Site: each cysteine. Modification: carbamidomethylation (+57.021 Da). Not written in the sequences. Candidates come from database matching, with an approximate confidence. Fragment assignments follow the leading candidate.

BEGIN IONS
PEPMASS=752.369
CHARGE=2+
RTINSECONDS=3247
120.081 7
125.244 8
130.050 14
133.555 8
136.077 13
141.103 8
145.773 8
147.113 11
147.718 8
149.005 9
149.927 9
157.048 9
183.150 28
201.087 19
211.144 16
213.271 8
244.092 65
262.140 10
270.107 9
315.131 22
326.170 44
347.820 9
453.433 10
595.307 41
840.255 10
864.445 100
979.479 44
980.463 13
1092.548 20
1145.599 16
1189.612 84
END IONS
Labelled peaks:
y_1+: 147.113
y_8+: 864.445
y_9+: 979.479
y_10+: 1092.548
y_11+: 1189.612
y_11++: 595.307
b_3+: 244.092
b_4+: 315.131
int. PL-CO: 183.150
int. EA: 201.087
int. PL: 211.144
int. PLD: 326.170
immonium F: 120.081
Suggested sequence: GGEAPLDPSSVEAFK
How sure: very likely
Lower-ranked matches: none found
Modified residues: none
Bonds covered: 6 of 14
Taxon: Aspergillus oryzae
Measured neutral mass: 1502.723 Da
Residues whose order the peaks leave open: G1-E3, P8-F14

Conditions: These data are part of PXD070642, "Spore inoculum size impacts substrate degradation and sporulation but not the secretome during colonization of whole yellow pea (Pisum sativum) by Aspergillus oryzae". Species in the dataset: Lathyrus oleraceus and Aspergillus oryzae RIB40. The sample: material: aqueous extract of colonized pea; time: 7 days; medium: whole yellow pea (solid-state fermentation). Proteins were subjected to digestion with trypsin. The mass spectrometer was Orbitrap Exploris 480.